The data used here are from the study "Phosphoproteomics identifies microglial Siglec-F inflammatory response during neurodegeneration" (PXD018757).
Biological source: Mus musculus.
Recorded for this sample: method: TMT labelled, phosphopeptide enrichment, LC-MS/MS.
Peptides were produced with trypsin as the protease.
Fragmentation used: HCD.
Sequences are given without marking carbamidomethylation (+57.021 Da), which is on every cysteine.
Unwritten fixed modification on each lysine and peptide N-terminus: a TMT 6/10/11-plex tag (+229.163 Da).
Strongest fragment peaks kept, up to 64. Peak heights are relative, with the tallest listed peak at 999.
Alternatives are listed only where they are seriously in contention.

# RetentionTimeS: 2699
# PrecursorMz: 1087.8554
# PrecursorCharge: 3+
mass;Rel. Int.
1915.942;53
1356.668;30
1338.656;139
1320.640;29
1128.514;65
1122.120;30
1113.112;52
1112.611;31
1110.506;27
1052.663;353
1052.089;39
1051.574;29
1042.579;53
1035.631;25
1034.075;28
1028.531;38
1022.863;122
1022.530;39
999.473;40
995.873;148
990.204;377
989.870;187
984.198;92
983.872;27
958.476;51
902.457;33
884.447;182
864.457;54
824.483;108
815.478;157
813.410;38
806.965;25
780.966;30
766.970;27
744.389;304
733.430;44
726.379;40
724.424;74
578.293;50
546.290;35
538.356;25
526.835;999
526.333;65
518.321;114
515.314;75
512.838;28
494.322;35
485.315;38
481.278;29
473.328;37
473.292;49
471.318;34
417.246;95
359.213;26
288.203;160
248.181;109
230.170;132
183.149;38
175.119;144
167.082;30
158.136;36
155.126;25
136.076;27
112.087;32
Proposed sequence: no reliable match
Measured neutral mass: 3260.544 Da